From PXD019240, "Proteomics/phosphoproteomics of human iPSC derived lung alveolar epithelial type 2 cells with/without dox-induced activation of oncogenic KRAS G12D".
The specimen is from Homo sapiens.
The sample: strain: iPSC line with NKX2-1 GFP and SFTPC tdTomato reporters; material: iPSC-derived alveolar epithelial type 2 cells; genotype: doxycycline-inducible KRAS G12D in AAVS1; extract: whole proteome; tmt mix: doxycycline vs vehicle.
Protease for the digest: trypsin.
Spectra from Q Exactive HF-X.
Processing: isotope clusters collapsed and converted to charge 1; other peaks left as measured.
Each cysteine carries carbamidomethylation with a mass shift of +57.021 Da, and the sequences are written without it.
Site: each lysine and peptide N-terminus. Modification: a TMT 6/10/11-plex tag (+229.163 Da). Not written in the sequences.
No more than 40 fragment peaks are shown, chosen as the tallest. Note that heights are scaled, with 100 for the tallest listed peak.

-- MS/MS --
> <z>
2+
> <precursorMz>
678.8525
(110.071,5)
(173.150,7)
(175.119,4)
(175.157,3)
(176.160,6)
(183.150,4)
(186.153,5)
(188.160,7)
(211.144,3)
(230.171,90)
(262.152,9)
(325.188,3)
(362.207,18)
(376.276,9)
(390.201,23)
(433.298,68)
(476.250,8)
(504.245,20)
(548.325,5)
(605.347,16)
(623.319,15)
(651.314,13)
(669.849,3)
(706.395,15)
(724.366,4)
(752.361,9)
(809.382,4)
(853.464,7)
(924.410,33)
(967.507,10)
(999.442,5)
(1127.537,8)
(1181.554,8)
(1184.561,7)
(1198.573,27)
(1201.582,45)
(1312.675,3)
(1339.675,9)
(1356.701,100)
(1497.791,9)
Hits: {"CNFTGDGK": 0.99}
PTMs: only the fixed ones; Formula: C52[13C]8H95N13[15N]2O18S; Matched intensity: 72%; Bonds covered: 7 of 7; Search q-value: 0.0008; Source protein: Arpin (ARPIN, Q7Z6K5); Precursor neutral mass: 1355.690 Da
Peak assignments:
- 230.171: intact tag
- 362.207: a1+
- 376.276: y1+
- 390.201: b1+
- 433.298: y2+
- 476.250: a2+
- 504.245: b2+
- 548.325: y3+
- 605.347: y4+
- 623.319: a3+
- 651.314: b3+
- 669.849: parent-H2O++
- 706.395: y5+
- 724.366: a4+
- 752.361: b4+
- 809.382: b5+
- 853.464: y6+
- 924.410: b6+
- 967.507: y7+
- 1356.701: parent+